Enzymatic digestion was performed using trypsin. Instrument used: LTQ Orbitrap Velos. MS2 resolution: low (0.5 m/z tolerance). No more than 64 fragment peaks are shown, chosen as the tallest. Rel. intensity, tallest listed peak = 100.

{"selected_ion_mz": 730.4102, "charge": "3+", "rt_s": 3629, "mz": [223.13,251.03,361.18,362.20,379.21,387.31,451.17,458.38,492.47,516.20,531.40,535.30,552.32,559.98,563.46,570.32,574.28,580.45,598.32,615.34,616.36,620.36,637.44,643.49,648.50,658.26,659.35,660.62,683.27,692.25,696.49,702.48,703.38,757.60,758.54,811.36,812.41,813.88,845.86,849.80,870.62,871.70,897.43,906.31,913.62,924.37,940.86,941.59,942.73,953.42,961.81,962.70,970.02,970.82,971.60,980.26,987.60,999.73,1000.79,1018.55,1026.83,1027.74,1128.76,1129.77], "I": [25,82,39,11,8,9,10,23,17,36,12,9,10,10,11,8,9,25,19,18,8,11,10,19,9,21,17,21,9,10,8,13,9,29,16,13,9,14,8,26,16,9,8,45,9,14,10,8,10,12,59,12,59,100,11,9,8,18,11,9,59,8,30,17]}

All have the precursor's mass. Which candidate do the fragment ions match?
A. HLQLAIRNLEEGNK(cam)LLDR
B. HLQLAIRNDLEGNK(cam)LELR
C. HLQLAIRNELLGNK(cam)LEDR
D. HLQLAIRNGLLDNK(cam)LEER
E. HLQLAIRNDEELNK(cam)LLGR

Best fit: E
The matched b and y ions number 12 for A, 12 for B, 10 for C, 12 for D and 17 for E.

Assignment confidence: 90%
Assignments: 970.02 -> y16++; 1026.83 -> y17++; 906.31 -> y15++; 1128.76 -> y9; 757.60 -> y6; 849.80 -> y14++; 458.38 -> y4; 660.62 -> b11++; 643.49 -> y5; 999.73 -> y8; 1129.77 -> y9 iso1; 492.47 -> b4; 758.54 -> y6 iso1; 870.62 -> y7; 531.40 -> b9++; 563.46 -> b5; 1000.79 -> y8 iso1; 871.70 -> y7 iso1; 648.50 -> a6; 379.21 -> b3